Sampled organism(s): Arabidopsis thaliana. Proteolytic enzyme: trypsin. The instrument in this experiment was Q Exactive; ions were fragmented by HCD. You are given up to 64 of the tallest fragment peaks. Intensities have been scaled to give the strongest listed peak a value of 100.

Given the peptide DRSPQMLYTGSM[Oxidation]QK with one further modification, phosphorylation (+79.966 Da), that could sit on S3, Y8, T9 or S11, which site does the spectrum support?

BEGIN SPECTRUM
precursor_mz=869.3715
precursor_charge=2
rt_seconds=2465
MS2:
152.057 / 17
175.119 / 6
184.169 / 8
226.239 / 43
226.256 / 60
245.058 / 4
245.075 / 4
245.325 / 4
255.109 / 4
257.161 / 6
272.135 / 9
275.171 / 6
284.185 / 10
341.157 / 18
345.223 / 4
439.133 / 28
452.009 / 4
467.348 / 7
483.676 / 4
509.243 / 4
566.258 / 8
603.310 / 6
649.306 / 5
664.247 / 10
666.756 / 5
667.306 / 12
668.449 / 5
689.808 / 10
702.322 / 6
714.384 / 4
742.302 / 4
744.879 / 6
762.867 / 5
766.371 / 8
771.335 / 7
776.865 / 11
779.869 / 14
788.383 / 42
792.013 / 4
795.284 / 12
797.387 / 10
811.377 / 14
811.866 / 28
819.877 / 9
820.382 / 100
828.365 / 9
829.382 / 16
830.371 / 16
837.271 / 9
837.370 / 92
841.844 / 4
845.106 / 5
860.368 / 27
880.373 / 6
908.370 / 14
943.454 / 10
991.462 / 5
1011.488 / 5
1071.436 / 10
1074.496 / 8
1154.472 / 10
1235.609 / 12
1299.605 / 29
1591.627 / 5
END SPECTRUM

The modification is on S3: DRS[Phospho]PQMLYTGSM[Oxidation]QK. The observation of b3 at 439.133, y7 at 830.371 and y11 at 1299.605 is consistent with S3 and inconsistent with Y8. Putting the modification on S3 matches b3 at 439.133, y7 at 830.371 and y11 at 1299.605; putting it on T9 does not. Ion(s) b3 at 439.133, y7 at 830.371 and y11 at 1299.605: match for S3, no match for S11.

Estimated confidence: 0.99
Fragment assignments: 255.109 (b2-17); 257.161 (y2-18); 272.135 (b2); 275.171 (y2); 341.157 (b3-98); 439.133 (b3); 509.243 (y4); 566.258 (y5); 603.310 (y6-64); 664.247 (b5); 667.306 (y6); 762.867 (y13-98^2); 766.371 (y7-64); 795.284 (b6); 820.382 (precursor-98^2); 830.371 (y7); 837.370 (precursor-64^2); 860.368 (precursor-18^2); 880.373 (a7); 908.370 (b7); 943.454 (y8); 1071.436 (b8); 1074.496 (y9); 1154.472 (b9-18); 1235.609 (y11-64); 1299.605 (y11); 1591.627 (b13)